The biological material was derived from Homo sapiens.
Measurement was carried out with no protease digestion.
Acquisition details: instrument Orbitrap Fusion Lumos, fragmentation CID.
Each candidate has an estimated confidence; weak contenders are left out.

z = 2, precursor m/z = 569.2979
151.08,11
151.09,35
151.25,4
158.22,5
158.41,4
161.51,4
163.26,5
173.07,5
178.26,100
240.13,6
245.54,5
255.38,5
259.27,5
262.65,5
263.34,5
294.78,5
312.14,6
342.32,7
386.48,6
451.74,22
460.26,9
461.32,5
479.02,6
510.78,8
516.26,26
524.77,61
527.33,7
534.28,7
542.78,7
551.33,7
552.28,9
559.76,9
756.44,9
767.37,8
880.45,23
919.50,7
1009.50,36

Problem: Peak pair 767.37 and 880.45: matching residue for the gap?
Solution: The gap is 113.08, which matches leucine or isoleucine (L/I), residue mass 113.08.

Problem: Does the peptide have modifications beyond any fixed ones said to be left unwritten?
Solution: No, none.

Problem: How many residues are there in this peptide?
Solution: Number of residues: 9.

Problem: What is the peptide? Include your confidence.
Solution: KEIRTQYEA (prob. 0.99)

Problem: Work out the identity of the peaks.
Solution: 524.77: b8(2+) | 1009.50: y8 | 516.26: b8-NH3(2+) | 880.45: y7 | 451.74: b7-NH3(2+) | 460.26: b7(2+) | 756.44: b6 | 767.37: y6 | 919.50: b7 | 527.33: b4 | 240.13: b2-H2O

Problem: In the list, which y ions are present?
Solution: y6, y7 and y8.